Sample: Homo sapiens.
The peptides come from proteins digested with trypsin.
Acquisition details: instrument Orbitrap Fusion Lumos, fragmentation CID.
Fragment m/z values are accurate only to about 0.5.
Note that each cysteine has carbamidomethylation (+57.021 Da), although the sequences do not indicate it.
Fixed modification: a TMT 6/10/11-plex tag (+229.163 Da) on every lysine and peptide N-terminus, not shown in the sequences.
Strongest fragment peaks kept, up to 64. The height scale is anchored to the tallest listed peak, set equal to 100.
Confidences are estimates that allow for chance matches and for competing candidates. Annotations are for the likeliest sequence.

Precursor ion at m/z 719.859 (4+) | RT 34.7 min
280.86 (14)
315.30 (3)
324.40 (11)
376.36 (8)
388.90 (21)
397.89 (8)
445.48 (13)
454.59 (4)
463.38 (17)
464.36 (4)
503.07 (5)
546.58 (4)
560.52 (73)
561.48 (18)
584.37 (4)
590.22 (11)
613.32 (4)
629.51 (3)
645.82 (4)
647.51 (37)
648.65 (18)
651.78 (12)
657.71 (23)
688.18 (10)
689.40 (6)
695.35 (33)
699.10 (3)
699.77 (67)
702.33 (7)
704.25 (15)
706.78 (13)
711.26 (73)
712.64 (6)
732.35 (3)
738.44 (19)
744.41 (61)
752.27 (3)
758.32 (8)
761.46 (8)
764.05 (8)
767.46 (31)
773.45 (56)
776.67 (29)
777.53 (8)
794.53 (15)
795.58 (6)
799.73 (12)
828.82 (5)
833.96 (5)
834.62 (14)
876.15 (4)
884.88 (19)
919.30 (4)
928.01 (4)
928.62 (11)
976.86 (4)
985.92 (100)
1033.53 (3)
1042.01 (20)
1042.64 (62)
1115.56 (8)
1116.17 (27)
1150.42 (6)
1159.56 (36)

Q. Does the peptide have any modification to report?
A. Yes, this peptide has oxidation on M18.

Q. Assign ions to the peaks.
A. 376.36: y1+ +K, 463.38: y2+ +S, 560.52: y3+ +P, 280.86: y3++, 647.51: y4+ +S, 324.40: y4++, 794.53: y5+ +M[Oxidation], 397.89: y5++, 454.59: y6++ +L, 584.37: b8++, 712.64: b11++ +QGA, 776.67: b12++ +Q, 833.96: b13++ +D, 884.88: b14++ +T, 928.01: b15++ +S, 985.92: b16++ +D, 1042.01: b17++ +L, 1115.56: b18++ +M[Oxidation], 629.51: y4-H2O+, 767.46: b12-H2O++, 464.36: y2+ 13C, 561.48: y3+ 13C, 795.58: y5+ 13C

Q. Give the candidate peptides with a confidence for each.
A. STQIENQHQGAQDTSDLM[Oxidation]SPSK [secure, 99%]

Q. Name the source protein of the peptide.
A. Integrator complex subunit 10 (INTS10, Q9NVR2), residues 213 to 234.

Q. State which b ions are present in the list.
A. b8, b11, b12, b13, b14, b15, b16, b17 and b18.

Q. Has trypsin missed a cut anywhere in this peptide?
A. None.